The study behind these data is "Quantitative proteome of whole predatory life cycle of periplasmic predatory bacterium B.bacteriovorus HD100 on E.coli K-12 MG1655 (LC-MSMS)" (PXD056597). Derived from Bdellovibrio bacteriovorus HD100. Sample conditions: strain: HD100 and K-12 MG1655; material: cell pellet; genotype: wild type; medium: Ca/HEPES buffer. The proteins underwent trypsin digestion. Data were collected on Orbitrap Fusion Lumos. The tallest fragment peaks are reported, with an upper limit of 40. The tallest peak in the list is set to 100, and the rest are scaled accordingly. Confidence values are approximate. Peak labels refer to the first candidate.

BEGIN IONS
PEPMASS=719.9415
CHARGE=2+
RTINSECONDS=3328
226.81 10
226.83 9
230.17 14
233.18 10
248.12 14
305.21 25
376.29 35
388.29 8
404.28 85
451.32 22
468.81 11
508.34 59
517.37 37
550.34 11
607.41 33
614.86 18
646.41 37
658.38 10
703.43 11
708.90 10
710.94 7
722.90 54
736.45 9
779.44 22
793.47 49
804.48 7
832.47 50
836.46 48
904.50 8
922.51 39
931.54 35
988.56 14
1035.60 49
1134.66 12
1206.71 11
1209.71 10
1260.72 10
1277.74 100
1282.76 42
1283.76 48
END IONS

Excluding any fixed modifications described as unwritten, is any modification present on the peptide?
Yes, list a TMTpro tag on the N-terminus and a TMTpro tag on K8.

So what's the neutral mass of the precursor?
Evaluating 2 × (m/z − 1.00728) gives 1437.868 Da.

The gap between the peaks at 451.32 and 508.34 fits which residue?
Spacing 57.02 -> glycine (G), residue mass 57.02.

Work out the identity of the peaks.
451.32 is y1 +K[TMTpro] | 508.34 is y2 +G | 607.41 is y3 +V | 736.45 is y4 +E | 793.47 is y5 +G | 922.51 is y6 +E | 1035.60 is y7 +I | 404.28 is b1 +[TMTpro]-V | 517.37 is b2 +I | 646.41 is b3 +E | 703.43 is b4 +G | 832.47 is b5 +E | 931.54 is b6 +V | 988.56 is b7 +G | 904.50 is y6-H2O | 376.29 is a1 | 804.48 is a5 | 710.94 is precursor-H2O++ | 305.21 is tag ion

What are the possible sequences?
[TMTpro]-VIEGEVGK[TMTpro]
Estimated probability: 0.99